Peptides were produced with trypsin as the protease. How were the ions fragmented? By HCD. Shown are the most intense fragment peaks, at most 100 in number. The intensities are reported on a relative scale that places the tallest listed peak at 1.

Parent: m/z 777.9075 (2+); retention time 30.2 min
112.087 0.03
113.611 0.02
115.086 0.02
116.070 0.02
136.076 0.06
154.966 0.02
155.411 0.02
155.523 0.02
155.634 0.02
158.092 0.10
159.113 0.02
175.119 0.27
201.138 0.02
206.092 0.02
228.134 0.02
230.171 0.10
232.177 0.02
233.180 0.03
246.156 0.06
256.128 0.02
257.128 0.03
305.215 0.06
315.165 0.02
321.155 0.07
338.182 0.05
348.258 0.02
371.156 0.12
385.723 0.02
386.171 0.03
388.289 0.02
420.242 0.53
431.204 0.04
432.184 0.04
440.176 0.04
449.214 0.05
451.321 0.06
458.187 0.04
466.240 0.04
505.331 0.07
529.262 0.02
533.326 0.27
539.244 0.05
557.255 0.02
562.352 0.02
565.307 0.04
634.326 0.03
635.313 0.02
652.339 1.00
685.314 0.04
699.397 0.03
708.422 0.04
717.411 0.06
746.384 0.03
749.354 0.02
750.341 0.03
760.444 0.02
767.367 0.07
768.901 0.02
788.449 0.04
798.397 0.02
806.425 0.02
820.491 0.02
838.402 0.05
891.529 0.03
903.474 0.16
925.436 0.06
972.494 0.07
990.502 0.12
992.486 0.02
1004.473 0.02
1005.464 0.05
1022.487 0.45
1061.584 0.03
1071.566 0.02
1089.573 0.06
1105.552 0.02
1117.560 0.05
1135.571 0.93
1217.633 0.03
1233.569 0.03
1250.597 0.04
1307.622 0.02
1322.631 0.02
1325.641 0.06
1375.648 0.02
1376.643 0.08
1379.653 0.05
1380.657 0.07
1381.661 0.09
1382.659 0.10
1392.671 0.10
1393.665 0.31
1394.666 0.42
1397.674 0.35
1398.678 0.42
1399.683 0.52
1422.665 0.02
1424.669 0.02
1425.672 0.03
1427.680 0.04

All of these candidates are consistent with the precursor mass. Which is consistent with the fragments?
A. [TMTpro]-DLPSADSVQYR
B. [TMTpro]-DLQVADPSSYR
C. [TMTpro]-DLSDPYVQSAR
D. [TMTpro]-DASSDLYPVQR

A, sequence [TMTpro]-DLPSADSVQYR. Count the b and y ions that match: 18 for A, 8 for B, 6 for C and 3 for D.

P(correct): 99%
Ion assignments: 112.087 -> imm. R-NH3, 136.076 -> imm. Y, 158.092 -> y1-NH3, 175.119 -> y1, 228.134 -> int(VQ), 256.128 -> int(PSA), 305.215 -> cleaved tag, 315.165 -> int(SVQ), 321.155 -> y2-NH3, 338.182 -> y2, 371.156 -> int(PSAD), 420.242 -> b1, 449.214 -> y3-NH3, 458.187 -> int(PSADS), 466.240 -> y3, 505.331 -> a2, 533.326 -> b2, 557.255 -> int(PSADSV), 565.307 -> y4, 634.326 -> y5-H2O, 635.313 -> y5-NH3, 652.339 -> y5, 699.397 -> b4-H2O, 717.411 -> b4, 749.354 -> y6-H2O, 750.341 -> y6-NH3, 767.367 -> y6, 768.901 -> parent-H2O++, 788.449 -> b5, 838.402 -> y7, 903.474 -> b6, 925.436 -> y8, 972.494 -> b7-H2O, 990.502 -> b7, 1004.473 -> y9-H2O, 1005.464 -> y9-NH3, 1022.487 -> y9, 1061.584 -> a8, 1071.566 -> b8-H2O, 1089.573 -> b8, 1117.560 -> y10-H2O, 1135.571 -> y10, 1217.633 -> b9